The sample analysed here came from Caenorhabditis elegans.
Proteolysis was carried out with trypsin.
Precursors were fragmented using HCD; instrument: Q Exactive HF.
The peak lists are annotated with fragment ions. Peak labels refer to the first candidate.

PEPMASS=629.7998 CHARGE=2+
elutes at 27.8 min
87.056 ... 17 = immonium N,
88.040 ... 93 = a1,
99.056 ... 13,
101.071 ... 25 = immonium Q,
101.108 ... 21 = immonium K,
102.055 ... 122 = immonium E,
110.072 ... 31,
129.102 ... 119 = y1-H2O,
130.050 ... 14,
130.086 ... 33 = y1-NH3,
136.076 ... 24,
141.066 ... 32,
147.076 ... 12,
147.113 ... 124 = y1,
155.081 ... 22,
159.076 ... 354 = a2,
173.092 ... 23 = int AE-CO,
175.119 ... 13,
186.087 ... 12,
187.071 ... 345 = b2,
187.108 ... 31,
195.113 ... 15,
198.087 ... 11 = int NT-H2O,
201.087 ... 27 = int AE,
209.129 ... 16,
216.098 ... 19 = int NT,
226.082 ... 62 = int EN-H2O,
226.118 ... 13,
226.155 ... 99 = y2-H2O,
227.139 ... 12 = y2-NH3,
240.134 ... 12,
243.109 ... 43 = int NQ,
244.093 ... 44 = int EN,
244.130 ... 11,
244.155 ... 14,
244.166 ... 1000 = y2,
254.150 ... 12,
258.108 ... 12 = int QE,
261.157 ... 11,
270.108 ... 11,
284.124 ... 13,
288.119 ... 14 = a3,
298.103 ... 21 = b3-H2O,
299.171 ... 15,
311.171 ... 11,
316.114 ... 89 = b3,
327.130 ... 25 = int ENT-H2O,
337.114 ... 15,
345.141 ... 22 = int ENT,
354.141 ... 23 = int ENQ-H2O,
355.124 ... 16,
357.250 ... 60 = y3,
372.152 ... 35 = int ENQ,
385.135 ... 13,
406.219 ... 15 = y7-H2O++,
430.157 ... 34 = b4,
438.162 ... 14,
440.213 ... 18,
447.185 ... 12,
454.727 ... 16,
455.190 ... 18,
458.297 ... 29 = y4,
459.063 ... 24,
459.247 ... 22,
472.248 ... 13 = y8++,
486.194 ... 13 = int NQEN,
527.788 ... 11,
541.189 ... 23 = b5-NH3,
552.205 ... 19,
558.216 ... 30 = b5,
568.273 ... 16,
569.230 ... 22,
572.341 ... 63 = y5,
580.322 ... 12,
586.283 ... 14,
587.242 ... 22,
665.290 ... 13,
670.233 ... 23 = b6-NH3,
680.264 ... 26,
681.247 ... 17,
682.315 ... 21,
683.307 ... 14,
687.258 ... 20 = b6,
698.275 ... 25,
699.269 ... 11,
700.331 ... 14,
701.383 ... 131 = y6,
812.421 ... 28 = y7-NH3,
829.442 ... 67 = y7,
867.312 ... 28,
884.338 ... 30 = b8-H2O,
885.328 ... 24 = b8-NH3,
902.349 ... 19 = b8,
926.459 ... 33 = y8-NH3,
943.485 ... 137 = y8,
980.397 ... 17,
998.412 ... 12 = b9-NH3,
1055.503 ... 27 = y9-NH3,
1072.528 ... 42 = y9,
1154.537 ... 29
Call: DAENQENTIPK (99%)
PTMs: none; Molecular formula: C51H83N15O22; Theoretical neutral mass: 1257.5837 Da; Precursor mass error: +1.1 ppm; Share of listed intensity explained: 81%; Protein: Vitellogenin-6 (vit-6, P18948); Position in protein: 1492-1502; Organism: Caenorhabditis elegans; Observed mass: 1257.585 Da